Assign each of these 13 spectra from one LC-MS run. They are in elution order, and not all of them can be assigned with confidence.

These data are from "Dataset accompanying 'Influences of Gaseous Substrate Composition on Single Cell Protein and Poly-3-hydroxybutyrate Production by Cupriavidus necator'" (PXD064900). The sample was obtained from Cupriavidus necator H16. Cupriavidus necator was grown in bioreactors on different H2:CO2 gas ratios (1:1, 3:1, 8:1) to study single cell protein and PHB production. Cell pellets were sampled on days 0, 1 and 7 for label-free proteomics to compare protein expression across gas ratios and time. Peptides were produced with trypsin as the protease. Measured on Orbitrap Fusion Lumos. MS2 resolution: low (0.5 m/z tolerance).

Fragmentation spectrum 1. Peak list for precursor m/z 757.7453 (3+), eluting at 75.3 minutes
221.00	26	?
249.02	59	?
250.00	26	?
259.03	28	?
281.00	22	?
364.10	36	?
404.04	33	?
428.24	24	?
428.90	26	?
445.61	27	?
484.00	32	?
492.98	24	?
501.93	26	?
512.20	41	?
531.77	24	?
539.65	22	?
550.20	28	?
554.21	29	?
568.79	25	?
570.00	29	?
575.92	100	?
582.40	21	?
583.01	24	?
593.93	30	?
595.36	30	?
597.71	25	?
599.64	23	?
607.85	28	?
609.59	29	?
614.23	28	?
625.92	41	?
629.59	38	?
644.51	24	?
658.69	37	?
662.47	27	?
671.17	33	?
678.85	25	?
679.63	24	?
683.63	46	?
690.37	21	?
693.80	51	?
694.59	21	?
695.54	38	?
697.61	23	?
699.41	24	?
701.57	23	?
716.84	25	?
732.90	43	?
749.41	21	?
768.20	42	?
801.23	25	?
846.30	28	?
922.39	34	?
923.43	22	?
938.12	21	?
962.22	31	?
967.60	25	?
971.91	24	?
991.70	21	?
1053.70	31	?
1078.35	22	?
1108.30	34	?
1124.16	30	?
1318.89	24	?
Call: no confident match

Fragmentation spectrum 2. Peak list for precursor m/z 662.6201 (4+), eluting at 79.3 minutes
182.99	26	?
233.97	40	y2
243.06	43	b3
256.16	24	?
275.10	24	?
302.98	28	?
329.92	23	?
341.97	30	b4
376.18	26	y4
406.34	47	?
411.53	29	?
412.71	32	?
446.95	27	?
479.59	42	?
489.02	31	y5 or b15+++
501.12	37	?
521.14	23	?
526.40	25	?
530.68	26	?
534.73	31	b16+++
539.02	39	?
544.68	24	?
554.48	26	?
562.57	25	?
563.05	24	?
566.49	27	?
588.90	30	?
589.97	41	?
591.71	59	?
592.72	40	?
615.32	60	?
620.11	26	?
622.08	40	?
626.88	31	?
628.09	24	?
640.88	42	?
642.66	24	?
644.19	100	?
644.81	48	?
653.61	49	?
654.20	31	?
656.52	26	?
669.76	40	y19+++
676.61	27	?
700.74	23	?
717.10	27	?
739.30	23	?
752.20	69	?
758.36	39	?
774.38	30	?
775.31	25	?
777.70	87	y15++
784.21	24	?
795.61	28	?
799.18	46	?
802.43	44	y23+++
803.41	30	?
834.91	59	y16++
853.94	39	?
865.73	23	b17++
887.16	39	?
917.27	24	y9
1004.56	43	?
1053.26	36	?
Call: GGKVLGKPIEIVSADHQNKADIAASK isolated at M+1
Estimated confidence: secure
Share of listed intensity explained: 21%
Protein match: ABC transporter substrate-binding protein (H16_A3660, Q0K5K4)
Position in protein: 63-88
Organism: Cupriavidus necator

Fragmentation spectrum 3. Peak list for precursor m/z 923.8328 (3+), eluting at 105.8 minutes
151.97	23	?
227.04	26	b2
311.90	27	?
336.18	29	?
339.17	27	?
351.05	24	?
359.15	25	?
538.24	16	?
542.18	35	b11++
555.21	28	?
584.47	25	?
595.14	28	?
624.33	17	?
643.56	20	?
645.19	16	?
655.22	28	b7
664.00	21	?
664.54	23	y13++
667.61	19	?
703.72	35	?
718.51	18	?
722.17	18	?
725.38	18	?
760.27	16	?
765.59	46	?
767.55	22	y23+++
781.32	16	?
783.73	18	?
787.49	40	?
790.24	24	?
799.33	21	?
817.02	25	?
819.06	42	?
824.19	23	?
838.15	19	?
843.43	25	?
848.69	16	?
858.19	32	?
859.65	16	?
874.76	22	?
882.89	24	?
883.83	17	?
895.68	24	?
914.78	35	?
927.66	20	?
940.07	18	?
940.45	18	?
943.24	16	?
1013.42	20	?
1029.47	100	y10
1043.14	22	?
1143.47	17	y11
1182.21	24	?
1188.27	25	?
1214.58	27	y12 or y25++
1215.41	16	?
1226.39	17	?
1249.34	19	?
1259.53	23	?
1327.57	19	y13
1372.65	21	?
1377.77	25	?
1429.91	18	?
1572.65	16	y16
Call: LLNAGADKISVNSSAIANPQLVSDATAK isolated at M+1
Estimated confidence: uncertain

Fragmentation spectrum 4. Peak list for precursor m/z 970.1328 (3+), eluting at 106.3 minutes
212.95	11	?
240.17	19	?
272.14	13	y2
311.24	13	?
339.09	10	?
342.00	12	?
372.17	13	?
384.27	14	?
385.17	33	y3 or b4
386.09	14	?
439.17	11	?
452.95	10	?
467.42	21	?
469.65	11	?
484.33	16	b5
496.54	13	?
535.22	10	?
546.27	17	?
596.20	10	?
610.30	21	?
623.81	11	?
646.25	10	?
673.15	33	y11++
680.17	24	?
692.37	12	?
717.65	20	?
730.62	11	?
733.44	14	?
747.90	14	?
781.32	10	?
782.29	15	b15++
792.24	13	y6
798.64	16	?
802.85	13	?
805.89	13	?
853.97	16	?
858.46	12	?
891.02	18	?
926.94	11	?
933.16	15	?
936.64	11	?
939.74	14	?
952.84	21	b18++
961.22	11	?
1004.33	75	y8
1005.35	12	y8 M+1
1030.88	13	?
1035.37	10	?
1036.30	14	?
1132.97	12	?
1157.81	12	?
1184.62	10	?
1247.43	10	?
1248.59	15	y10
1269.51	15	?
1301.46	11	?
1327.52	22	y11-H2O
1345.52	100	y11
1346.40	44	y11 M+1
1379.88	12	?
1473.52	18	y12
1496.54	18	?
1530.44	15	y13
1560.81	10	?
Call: QKGAVPYAYTANLGQPDEPDYEDIPR isolated at M+1
Estimated confidence: probable
Share of listed intensity explained: 40%
Protein match: Argininosuccinate synthase (argG, Q0JY61)
Position in protein: 33-58
Organism: Cupriavidus necator

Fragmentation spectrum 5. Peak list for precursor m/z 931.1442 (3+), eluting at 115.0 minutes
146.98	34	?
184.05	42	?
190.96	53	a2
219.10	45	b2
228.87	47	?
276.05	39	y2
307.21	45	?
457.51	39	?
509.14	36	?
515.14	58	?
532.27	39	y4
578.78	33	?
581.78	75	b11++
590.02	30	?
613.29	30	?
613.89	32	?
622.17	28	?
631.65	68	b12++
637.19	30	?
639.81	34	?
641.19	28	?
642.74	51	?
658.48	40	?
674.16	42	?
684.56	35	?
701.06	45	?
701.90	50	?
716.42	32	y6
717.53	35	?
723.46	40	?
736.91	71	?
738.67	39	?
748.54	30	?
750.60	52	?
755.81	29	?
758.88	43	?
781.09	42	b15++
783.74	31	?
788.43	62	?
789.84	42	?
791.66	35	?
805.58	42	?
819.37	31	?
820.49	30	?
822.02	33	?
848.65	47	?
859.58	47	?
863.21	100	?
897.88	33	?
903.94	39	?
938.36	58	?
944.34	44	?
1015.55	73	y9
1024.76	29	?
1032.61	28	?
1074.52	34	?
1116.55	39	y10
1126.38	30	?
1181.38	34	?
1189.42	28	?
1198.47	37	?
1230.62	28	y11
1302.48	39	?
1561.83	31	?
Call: AM[Oxidation]PSAPHEVLLVIDANTGQNALQQTR isolated at M+1
Estimated confidence: probable
Share of listed intensity explained: 20%
Protein match: Signal recognition particle receptor FtsY (ftsY, Q0KEQ7)
Position in protein: 299-324
Organism: Cupriavidus necator

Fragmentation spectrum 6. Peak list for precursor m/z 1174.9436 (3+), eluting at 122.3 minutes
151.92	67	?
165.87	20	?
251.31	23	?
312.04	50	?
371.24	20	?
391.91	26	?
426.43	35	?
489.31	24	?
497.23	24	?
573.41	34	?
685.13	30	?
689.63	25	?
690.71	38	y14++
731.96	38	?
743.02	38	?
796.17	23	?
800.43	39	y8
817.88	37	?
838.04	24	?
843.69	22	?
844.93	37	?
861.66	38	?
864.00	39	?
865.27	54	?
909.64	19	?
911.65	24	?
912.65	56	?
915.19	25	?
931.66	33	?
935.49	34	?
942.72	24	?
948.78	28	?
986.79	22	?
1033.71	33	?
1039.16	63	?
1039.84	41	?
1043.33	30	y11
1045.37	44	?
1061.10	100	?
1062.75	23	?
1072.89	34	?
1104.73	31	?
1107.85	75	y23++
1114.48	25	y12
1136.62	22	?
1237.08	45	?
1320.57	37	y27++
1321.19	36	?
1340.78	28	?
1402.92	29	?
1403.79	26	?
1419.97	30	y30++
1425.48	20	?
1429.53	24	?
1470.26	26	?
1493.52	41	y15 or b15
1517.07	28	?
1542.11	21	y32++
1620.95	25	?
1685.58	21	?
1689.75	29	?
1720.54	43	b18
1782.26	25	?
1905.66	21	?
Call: ELVPPM[Oxidation]AGAPSQLGEVAGLPPLHEAATAPASAEVAR isolated at M+2
Estimated confidence: favoured

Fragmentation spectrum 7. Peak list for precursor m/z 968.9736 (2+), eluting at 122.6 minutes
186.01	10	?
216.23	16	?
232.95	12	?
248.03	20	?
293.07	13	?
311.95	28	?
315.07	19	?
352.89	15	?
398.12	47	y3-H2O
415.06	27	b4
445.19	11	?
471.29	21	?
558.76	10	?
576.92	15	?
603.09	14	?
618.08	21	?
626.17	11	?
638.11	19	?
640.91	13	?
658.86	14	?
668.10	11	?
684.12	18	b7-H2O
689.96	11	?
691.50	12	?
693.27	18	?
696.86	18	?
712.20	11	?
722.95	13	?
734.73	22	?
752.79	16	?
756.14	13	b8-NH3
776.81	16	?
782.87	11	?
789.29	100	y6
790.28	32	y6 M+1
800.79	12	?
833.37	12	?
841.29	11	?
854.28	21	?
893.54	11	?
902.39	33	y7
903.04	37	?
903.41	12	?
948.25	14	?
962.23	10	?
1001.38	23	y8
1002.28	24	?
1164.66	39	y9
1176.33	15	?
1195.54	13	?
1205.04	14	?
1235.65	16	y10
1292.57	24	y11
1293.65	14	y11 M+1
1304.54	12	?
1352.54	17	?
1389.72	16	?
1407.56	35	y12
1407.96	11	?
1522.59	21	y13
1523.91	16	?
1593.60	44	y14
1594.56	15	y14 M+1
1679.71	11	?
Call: TNQADN[Deamidated]GAYVLPFEQLR
Estimated confidence: secure
Mass error: -0.0 ppm
Share of listed intensity explained: 41%
Protein match: Phosphoenolpyruvate synthase (ppsA, Q0KA33)
Position in protein: 2-18
Organism: Cupriavidus necator

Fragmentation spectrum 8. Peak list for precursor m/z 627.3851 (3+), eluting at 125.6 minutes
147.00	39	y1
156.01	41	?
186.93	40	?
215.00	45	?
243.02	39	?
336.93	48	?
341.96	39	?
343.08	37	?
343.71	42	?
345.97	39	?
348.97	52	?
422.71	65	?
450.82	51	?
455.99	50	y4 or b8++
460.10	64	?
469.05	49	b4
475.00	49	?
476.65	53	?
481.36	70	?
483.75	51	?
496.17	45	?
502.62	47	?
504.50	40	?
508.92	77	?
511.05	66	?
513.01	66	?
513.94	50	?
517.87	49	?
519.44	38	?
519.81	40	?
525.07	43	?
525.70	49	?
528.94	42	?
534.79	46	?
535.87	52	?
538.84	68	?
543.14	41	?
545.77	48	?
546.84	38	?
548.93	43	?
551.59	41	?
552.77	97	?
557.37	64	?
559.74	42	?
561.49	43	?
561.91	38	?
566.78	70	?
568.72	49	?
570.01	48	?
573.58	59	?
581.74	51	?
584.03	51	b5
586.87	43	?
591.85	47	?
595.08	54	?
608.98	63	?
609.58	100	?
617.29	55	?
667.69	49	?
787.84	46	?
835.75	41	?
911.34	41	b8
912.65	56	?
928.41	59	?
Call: AIRQDVLDKIVATIPVK isolated at M+1
Estimated confidence: secure
Share of listed intensity explained: 7%
Protein match: Acetoacetyl-CoA reductase (phaB, P14697)
Position in protein: 193-209
Organism: Cupriavidus necator

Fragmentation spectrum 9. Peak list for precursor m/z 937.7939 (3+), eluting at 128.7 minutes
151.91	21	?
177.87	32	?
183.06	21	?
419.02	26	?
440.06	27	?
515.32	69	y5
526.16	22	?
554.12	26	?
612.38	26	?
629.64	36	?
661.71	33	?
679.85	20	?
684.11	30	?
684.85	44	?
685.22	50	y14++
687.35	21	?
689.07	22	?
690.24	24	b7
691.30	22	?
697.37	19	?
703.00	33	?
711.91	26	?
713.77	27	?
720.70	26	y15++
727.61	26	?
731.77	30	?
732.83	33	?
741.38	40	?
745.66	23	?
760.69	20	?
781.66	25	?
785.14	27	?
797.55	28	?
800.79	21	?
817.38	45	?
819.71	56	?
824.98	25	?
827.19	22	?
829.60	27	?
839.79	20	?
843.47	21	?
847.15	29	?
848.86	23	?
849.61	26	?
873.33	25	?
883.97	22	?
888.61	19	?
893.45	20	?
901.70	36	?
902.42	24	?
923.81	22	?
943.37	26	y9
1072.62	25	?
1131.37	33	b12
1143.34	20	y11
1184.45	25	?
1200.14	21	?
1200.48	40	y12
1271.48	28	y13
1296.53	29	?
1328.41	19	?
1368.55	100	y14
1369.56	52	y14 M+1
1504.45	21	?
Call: FATSDPAPGTEGIAGAPAGAEEDAIGALVR
Estimated confidence: favoured
Competing matches: FATSDPAPGNDGIAGAPAGAEEDAIGALVR isolated at M+1 [outside chance]

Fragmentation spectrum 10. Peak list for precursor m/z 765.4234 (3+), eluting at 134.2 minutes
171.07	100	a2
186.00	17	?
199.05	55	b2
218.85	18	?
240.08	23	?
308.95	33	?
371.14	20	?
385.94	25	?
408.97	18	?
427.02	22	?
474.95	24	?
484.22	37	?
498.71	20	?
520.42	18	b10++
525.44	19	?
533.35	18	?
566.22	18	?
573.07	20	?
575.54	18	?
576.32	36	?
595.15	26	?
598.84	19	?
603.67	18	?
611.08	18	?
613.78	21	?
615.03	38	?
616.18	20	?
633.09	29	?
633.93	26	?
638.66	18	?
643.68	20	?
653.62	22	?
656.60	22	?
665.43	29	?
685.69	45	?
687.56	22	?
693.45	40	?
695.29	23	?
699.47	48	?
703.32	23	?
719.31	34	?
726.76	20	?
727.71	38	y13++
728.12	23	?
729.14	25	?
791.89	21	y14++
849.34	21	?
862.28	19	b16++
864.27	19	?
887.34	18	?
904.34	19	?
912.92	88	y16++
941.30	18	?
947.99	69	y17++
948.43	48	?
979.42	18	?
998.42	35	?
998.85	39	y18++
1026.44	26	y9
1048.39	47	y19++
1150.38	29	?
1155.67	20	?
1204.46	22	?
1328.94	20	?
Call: VVVTALQQEALDEAVREIGPR isolated at M+1
Estimated confidence: probable
Share of listed intensity explained: 28%
Protein match: SDR family oxidoreductase (H16_B1732, Q0K0G0)
Position in protein: 34-54
Organism: Cupriavidus necator

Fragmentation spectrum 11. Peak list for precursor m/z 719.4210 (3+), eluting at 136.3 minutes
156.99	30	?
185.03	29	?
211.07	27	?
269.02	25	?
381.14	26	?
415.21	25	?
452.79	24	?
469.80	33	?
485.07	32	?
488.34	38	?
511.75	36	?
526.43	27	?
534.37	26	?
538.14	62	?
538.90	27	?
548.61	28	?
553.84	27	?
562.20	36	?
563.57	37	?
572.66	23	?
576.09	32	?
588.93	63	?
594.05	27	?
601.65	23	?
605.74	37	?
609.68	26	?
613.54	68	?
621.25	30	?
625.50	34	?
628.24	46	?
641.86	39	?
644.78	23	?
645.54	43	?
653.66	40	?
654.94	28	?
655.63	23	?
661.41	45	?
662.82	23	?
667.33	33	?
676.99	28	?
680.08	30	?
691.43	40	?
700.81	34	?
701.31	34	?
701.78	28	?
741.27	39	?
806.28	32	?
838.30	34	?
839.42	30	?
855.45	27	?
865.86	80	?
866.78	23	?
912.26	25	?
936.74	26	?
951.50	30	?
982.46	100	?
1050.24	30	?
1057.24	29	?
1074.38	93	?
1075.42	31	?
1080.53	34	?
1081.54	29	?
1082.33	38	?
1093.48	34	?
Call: unknown

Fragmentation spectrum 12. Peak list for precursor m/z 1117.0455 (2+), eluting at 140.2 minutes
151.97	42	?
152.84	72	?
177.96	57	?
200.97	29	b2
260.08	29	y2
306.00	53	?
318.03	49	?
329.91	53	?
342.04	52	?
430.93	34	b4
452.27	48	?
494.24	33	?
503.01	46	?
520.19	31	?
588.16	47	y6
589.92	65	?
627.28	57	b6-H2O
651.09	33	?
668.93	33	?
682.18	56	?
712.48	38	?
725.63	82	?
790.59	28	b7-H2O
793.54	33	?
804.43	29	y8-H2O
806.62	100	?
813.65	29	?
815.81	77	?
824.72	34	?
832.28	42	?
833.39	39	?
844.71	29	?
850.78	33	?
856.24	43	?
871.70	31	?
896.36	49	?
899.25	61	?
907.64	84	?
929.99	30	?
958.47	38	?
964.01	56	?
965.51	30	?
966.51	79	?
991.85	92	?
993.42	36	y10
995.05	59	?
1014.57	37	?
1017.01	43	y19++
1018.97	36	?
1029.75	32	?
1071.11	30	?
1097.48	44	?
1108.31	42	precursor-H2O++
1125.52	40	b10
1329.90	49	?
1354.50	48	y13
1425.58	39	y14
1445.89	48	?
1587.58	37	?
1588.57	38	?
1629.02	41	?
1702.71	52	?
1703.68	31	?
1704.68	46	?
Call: SLDDVDYAFVN[Deamidated]GNYALASGLK
Estimated confidence: uncertain
Competing matches: SLDDVDYAFVNGNYALASGLK isolated at M+1 [outside chance]

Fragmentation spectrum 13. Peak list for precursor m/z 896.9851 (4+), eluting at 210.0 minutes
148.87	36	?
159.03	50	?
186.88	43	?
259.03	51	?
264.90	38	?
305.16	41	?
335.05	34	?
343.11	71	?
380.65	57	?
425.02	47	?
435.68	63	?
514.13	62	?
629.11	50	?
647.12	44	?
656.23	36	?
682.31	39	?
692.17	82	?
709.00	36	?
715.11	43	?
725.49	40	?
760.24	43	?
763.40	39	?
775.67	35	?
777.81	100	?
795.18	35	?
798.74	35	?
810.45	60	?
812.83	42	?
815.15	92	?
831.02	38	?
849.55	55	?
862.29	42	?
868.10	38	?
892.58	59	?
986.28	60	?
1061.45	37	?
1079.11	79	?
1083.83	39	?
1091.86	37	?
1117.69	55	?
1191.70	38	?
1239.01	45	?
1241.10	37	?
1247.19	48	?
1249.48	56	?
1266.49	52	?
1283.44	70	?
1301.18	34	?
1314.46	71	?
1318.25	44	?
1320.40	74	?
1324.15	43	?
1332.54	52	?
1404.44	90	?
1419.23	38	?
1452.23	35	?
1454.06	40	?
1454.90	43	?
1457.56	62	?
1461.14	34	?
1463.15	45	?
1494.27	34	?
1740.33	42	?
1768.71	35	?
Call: no reliable match